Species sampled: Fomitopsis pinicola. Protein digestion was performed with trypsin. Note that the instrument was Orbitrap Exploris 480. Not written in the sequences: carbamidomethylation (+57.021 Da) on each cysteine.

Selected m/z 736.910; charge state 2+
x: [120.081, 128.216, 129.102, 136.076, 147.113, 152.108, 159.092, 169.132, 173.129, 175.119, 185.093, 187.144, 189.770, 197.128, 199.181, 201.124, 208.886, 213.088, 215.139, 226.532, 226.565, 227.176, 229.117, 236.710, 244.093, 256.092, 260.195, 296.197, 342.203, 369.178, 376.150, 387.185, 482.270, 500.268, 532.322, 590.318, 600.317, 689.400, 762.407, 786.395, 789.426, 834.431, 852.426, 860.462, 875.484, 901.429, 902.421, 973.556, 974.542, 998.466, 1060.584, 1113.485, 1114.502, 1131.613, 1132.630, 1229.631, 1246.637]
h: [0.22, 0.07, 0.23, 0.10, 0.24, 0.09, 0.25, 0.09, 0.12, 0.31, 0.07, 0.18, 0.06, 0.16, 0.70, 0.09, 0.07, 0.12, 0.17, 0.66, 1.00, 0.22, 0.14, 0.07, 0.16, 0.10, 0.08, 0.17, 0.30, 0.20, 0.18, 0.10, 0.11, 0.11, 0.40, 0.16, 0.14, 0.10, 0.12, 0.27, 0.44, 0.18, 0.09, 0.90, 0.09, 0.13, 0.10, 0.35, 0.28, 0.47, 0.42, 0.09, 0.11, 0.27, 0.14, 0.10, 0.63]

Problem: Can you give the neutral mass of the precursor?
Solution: Neutral mass: 1471.805 Da; formula: (m/z − 1.00728) × 2.

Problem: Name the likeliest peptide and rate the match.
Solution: ILDASLAQEPIFR (0.99)

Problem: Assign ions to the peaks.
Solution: 120.081 (immonium F); 173.129 (int(SL-CO)); 175.119 (y1); 199.181 (a2); 201.124 (int(SL)); 227.176 (b2); 229.117 (int(LD)); 342.203 (b3); 387.185 (int(LDAS)); 482.270 (b5-H2O); 500.268 (b5); 532.322 (y4); 789.426 (y6); 860.462 (y7); 973.556 (y8); 1060.584 (y9); 1131.613 (y10); 1229.631 (y11-NH3); 1246.637 (y11)

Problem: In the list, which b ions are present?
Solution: b2, b3 and b5.

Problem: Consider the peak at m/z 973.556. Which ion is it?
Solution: It is y8 at m/z 973.556: the last 8 residues (LAQEPIFR), charge 1+.

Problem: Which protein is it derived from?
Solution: Calnexin (DAEQUDRAFT_808914, A0A165T5L9, Daedalea quercina), residues 806 to 818 (other genes whose proteins hold it: 1).

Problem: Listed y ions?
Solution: y1, y4, y6, y7, y8, y9, y10 and y11.